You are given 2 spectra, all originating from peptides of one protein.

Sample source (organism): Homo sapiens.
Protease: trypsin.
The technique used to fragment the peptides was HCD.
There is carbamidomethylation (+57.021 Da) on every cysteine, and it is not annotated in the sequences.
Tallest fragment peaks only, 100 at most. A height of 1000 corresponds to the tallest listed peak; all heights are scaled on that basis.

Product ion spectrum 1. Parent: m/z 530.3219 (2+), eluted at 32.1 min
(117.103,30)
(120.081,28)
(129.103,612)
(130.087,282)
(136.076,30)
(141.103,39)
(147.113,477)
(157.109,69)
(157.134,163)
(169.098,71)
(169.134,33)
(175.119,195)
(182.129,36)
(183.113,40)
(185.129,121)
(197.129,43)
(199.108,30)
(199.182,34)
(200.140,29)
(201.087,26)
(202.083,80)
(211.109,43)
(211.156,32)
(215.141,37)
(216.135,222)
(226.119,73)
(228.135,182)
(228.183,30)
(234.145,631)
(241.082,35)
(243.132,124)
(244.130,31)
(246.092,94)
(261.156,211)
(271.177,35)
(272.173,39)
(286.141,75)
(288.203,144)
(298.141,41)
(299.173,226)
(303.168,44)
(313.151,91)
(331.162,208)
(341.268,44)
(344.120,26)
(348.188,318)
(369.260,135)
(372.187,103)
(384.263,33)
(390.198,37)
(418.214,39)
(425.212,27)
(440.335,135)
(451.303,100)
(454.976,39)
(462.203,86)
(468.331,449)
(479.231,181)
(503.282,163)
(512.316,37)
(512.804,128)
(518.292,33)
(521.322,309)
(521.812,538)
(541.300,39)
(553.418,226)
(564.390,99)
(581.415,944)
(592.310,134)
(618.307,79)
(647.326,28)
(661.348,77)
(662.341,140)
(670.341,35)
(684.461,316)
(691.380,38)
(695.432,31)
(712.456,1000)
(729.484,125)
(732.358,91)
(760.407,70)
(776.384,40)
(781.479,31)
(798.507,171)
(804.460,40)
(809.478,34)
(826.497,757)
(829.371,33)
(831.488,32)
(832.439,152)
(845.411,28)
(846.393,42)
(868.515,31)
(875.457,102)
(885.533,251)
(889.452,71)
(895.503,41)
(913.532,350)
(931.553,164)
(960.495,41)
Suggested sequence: RVLVLMNSK - 99%
Annotation: 129.103 is y1-H2O; 130.087 is y1-NH3; 147.113 is y1; 202.083 is int. NS; 216.135 is y2-H2O; 228.183 is a2; 234.145 is y2; 246.092 is int. MN; 331.162 is y3-NH3; 341.268 is a3; 348.188 is y3; 369.260 is b3; 440.335 is a4; 451.303 is b4-NH3; 462.203 is y4-NH3; 468.331 is b4; 479.231 is y4; 521.322 is p-H2O 2+; 521.812 is p-NH3 2+; 553.418 is a5; 564.390 is b5-NH3; 581.415 is b5; 592.310 is y5; 684.461 is a6; 691.380 is y6; 695.432 is b6-NH3; 712.456 is b6; 798.507 is a7; 804.460 is y7; 809.478 is b7-NH3; 826.497 is b7; 885.533 is y8-H2O; 913.532 is b8

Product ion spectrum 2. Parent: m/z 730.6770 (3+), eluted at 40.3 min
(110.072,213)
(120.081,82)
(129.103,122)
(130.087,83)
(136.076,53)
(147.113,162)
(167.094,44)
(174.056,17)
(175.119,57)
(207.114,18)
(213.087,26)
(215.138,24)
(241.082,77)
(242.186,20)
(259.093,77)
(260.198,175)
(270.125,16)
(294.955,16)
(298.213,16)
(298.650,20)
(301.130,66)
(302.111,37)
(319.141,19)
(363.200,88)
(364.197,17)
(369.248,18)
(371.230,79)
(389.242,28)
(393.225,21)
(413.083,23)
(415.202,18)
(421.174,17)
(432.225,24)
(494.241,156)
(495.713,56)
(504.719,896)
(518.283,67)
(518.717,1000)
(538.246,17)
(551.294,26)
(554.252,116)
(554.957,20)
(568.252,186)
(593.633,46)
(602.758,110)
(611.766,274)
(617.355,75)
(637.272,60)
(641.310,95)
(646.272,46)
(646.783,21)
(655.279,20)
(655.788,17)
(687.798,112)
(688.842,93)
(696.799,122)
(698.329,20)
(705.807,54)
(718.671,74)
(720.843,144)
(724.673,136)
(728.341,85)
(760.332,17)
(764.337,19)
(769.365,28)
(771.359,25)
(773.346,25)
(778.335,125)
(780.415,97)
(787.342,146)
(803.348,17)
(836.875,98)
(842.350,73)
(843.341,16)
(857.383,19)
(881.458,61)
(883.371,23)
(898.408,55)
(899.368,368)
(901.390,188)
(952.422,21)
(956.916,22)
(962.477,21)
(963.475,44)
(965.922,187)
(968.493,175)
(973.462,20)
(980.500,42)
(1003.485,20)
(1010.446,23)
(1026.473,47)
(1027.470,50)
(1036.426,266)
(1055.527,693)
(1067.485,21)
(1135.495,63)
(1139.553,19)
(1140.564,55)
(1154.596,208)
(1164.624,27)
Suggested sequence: [Gln->pyro-Glu]-QWDDRGTGHVSSTYVEELK - 99%
Annotation: 110.072 is H immonium; 129.103 is y1-H2O; 130.087 is y1-NH3; 136.076 is Y immonium; 147.113 is y1; 241.082 is int. EE-H2O; 242.186 is y2-H2O; 259.093 is int. EE; 260.198 is y2; 270.125 is a2; 371.230 is y3-H2O; 389.242 is y3; 432.225 is y7-H2O 2+; 518.283 is y4; 518.717 is b9 2+; 568.252 is b10 2+; 602.758 is b11-H2O 2+; 611.766 is b11 2+; 617.355 is y5; 646.272 is b12-H2O 2+; 655.279 is b12 2+; 696.799 is b13-H2O 2+; 705.807 is b13 2+; 724.673 is p-H2O 3+; 778.335 is b14-H2O 2+; 780.415 is y6; 787.342 is b14 2+; 836.875 is b15 2+; 842.350 is b7; 881.458 is y7; 899.368 is b8; 901.390 is b16 2+; 956.916 is b17-H2O 2+; 965.922 is b17 2+; 968.493 is y8; 1036.426 is b9; 1055.527 is y9; 1135.495 is b10; 1154.596 is y10

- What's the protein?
  Serine/threonine-protein phosphatase 4 regulatory subunit 3B (PPP4R3B, Q5MIZ7).

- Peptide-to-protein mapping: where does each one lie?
  QWDDRGTGHVSSTYVEELK (18-36), RVLVLMNSK (574-582).

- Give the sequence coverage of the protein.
  The peptides cover 28 of the 849 residues, i.e. 3%.